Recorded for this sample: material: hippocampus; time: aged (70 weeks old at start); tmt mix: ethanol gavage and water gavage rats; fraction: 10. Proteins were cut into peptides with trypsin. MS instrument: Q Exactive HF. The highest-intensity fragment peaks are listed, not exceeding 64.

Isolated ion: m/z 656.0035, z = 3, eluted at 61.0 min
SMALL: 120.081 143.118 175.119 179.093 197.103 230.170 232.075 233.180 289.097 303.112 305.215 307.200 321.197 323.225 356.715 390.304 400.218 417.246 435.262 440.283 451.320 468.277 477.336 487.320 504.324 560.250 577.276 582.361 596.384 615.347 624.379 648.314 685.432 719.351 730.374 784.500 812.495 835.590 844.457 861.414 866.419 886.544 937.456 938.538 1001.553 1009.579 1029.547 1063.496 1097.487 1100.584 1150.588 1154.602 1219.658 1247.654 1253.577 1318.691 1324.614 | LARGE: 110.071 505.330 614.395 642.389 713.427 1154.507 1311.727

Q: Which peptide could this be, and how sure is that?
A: (tmtpro)-LSHAVGC(cam)AFAAC(cam)LER
Conf.: confident, 99%

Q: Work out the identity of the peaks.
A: y1 (175.12); y3 (417.25); y4 (577.28); y5 (648.31); y6 (719.35); y7 (866.42); y8 (937.46); y9 (1097.49); y10 (1154.51); y11 (1253.58); y12 (1324.61); b2 (505.33); b3 (642.39); b4 (713.43); b5 (812.50); b6^2 (435.26); b7 (1029.55); b8 (1100.58); b9 (1247.65); b10 (1318.69); y3-17 (400.22); y4-17 (560.25); b2-18 (487.32); b3-18 (624.38); a1 (390.30); a2 (477.34); a3 (614.40); a4 (685.43); a5 (784.50); a7 (1001.55); a9 (1219.66); internal-C(cam)A (232.08); internal-GC(cam)A (289.10); internal-AAC(cam) (303.11); Imm-H (110.07); Imm-F (120.08); tag ion (305.22)

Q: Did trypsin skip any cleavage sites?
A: Zero.

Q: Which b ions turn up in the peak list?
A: b2, b3, b4, b5, b6, b7, b8, b9 and b10.

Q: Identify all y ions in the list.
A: y1, y3, y4, y5, y6, y7, y8, y9, y10, y11 and y12.